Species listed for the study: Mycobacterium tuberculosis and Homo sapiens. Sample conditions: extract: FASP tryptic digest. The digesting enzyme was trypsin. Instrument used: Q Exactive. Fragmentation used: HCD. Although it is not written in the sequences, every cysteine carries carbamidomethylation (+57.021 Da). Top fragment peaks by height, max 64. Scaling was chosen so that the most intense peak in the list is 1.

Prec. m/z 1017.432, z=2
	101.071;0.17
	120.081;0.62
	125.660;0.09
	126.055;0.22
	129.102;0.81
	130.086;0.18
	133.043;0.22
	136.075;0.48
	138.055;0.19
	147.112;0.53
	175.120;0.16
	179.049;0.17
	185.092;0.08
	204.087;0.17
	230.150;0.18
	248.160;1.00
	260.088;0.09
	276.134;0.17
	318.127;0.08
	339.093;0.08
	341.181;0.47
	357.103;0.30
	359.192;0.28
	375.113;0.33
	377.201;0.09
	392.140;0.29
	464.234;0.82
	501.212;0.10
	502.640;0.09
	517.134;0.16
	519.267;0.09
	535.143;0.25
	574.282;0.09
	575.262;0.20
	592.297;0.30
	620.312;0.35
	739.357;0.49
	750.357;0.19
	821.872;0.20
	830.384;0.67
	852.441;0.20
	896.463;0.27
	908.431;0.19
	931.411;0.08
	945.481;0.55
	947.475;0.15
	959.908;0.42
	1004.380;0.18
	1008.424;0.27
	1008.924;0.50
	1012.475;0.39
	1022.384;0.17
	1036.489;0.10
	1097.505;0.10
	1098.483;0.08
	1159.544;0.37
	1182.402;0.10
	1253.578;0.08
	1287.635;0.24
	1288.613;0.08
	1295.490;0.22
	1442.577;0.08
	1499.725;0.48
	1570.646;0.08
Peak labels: 147.112 [y1]; 248.160 [y2]; 377.201 [y3]; 464.234 [y4]; 592.297 [y5]; 739.357 [y6]; 852.441 [y7]; 1012.475 [y8]; 1159.544 [y9]; 1287.635 [y10]; 1499.725 [y12]; 750.357 [y12++]; 830.384 [y13++]; 931.411 [y15++]; 959.908 [y16++]; 260.088 [b3]; 375.113 [b4]; 535.143 [b5]; 1022.384 [b9]; 1182.402 [b10]; 1295.490 [b11]; 1442.577 [b12]; 1570.646 [b13]; 129.102 [y1-H2O]; 130.086 [y1-NH3]; 230.150 [y2-H2O]; 359.192 [y3-H2O]; 574.282 [y5-H2O]; 575.262 [y5-NH3]; 821.872 [y13-NH3++]; 357.103 [b4-H2O]; 517.134 [b5-H2O]; 1004.380 [b9-H2O]; 1008.424 [parent-H2O++]; 1008.924 [parent-NH3++]; 276.134 [int. FQ]; 318.127 [int. SET]; 341.181 [int. PDK]; 501.212 [int. CPDK]; 101.071 [Imm-Q]; 120.081 [Imm-F]; 133.043 [Imm-C(cam)]
Peptide: N[+0.9840]GSDCPDKFCLFQSETK - 0.99
Mods: deamidation on N1 | Calculated monoisotopic mass: 2032.8506 Da | Share of listed intensity explained: 76% | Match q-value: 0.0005 | Precursor neutral mass: 2032.849 Da | Order not fixed by the main ion series: P6-D7